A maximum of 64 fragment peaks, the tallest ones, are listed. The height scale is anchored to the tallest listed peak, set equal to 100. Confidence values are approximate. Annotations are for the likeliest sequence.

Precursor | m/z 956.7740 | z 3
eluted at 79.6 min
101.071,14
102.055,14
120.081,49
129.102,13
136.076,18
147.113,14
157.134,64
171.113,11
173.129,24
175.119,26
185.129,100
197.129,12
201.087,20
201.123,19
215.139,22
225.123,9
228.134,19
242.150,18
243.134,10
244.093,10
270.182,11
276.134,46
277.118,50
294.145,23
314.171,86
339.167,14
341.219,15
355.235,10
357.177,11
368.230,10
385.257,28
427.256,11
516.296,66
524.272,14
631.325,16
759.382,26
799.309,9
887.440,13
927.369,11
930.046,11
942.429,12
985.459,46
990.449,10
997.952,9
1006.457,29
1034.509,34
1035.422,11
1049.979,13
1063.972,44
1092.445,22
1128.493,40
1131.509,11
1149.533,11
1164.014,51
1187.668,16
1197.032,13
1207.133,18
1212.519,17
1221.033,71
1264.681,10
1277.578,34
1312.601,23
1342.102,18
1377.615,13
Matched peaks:
  101.071 immonium Q
  102.055 immonium E
  120.081 immonium F
  136.076 immonium Y
  157.134 a2
  175.119 y1
  185.129 b2
  201.087 int AE
  215.139 int EL-CO
  225.123 int EL-H2O
  228.134 int LN
  243.134 int EL
  244.093 int DQ
  276.134 int FQ
  314.171 b3
  339.167 int ELN-H2O
  357.177 int ELN
  368.230 y3-NH3
  385.257 y3
  427.256 b4
  516.296 y4
  524.272 b5-NH3
  631.325 y5
  759.382 y6
  887.440 y7
  942.429 y14(2+)
  997.952 y15-NH3(2+)
  1006.457 y15(2+)
  1034.509 y8
  1063.972 y16(2+)
  1128.493 y17(2+)
  1149.533 y9
  1164.014 y18(2+)
  1212.519 y19-NH3(2+)
  1221.033 y19(2+)
  1277.578 y20(2+)
  1312.601 y10
  1342.102 y21(2+)
  1377.615 y22(2+)
Proposed sequence: LAELNAEDQNRWDYDFQQDMPLR as its M+1 isotope
Posterior probability: 90%
Other possibilities: none
Elemental formula: C124H183N35O42S
Share of listed intensity explained: 73%
Protein: Cyclin-dependent kinase inhibitor 1C (CDKN1C, P49918)
Protein positions: 50-72
Species: Homo sapiens
Neutral mass: 2867.300 Da (M+1 peak)
Stretches of unproven order: N10-D13, P21-L22

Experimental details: Source species: Homo sapiens. Conditions of this sample: material: kidney tissue; method: LC-MS/MS, Q Exactive HF. Digestion enzyme: trypsin. The data were collected using HCD fragmentation.